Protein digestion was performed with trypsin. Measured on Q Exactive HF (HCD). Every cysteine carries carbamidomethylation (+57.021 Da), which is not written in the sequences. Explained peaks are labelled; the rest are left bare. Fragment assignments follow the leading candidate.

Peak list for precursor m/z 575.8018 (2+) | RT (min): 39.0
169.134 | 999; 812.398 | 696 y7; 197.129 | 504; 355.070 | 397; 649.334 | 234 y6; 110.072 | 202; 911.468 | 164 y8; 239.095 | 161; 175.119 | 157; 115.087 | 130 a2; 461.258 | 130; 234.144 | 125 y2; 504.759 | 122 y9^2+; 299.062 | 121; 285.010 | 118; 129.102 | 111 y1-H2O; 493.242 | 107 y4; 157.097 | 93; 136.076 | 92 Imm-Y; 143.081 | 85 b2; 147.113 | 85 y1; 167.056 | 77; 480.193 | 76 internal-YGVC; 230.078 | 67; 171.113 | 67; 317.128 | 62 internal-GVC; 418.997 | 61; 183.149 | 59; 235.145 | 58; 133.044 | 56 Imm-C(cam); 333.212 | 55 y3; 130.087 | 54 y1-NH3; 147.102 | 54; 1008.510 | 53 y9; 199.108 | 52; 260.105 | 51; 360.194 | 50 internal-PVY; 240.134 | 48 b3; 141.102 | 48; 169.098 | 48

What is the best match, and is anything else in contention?
AAPVYGVCVSK (prob. 0.99)